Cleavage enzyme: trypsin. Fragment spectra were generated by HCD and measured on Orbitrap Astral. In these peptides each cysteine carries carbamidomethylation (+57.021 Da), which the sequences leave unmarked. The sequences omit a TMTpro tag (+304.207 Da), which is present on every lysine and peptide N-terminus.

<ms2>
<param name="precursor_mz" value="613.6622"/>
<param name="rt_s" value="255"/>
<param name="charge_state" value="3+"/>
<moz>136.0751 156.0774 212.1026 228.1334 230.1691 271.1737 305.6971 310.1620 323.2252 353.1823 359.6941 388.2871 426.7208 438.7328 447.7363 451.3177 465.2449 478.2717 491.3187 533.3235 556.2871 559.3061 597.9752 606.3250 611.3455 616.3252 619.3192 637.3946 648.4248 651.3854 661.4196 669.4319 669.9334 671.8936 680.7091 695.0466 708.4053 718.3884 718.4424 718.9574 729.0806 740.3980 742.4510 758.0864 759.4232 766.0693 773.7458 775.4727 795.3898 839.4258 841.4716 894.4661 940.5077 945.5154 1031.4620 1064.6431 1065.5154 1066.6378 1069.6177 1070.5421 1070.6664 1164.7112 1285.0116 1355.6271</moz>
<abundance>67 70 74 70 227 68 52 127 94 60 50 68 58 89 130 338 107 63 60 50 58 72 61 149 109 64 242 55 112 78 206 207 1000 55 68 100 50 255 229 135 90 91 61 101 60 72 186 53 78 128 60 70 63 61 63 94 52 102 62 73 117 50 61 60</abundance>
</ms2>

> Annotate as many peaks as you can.
- 451.3177: y1
- 611.3455: y2
- 740.3980: y3
- 894.4661: y5
- 447.7363: y5(2+)
- 465.2449: b1
- 619.3192: b3
- 718.3884: b4
- 945.5154: b6
- 438.7328: y5-H2O(2+)

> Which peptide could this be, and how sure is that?
CPGVINPGECK - 0.99